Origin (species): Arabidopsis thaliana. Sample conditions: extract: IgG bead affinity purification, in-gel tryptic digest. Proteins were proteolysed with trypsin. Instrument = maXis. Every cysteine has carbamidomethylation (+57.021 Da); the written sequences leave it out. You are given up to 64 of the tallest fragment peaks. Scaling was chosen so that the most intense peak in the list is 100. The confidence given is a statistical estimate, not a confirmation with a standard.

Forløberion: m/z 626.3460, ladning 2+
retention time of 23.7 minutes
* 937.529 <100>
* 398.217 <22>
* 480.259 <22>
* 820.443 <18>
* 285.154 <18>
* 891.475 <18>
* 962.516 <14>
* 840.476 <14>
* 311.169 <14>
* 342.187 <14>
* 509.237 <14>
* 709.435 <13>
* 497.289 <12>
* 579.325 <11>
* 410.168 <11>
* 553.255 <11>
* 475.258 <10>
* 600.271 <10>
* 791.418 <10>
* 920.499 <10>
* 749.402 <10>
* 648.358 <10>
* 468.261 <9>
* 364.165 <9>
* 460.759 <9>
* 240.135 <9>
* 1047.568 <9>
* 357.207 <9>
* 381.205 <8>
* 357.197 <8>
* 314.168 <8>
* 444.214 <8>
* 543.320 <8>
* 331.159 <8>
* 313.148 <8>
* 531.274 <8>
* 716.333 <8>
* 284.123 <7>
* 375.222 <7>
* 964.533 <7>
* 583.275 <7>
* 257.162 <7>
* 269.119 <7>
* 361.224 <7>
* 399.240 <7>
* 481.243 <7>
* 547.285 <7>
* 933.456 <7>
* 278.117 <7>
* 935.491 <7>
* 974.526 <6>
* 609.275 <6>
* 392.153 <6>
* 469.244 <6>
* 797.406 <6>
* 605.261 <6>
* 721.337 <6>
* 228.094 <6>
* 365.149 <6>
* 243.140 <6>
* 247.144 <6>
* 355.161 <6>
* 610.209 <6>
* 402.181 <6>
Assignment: GEKPMIVVNHK (confident)
Chemical formula: C55H94N16O15S | Theoretical neutral mass: 1250.6805 Da | Explained intensity: 35% | Bond coverage: 5 of 10 | Neutral mass: 1250.677 Da | Cleavage: one end was not made by the enzyme
Fragment ions: 937.529 [y8]; 398.217 [y3]; 480.259 [y4-NH3]; 840.476 [y7]; 342.187 [int PMI]; 709.435 [y6]; 497.289 [y4]; 579.325 [y5-NH3]; 920.499 [y8-NH3]; 460.759 [y8-NH3²⁺]; 357.197 [int KPM]